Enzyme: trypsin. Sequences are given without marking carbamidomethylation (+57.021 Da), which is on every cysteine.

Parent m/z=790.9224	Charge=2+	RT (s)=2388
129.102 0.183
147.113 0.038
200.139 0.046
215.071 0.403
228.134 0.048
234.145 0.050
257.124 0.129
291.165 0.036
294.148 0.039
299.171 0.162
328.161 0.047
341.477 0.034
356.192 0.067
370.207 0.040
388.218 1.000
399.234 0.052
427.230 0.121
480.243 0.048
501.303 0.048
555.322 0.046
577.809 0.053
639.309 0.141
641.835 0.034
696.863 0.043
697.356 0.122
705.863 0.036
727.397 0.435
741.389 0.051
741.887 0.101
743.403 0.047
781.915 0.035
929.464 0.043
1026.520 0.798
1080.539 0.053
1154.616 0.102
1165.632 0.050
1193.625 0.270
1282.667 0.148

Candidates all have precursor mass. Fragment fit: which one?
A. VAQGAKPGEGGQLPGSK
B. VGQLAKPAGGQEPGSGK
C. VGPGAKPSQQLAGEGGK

Answer: A (VAQGAKPGEGGQLPGSK).

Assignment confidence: 99%
Explained peaks: 129.102 is y1-18, 147.113 is y1, 200.139 is internal AK, 234.145 is y2, 257.124 is internal AQG, 291.165 is y3, 299.171 is b3, 328.161 is internal AQGA, 356.192 is b4, 370.207 is y4-18, 388.218 is y4, 399.234 is a5, 427.230 is b5, 501.303 is y5, 555.322 is b6, 577.809 is y12^2+, 641.835 is y14^2+, 696.863 is y15-18^2+, 697.356 is y15-17^2+, 705.863 is y15^2+, 741.389 is y16^2+, 743.403 is y8, 781.915 is parent-18^2+, 929.464 is y10, 1026.520 is y11, 1080.539 is b12, 1154.616 is y12, 1165.632 is a13, 1193.625 is b13, 1282.667 is y14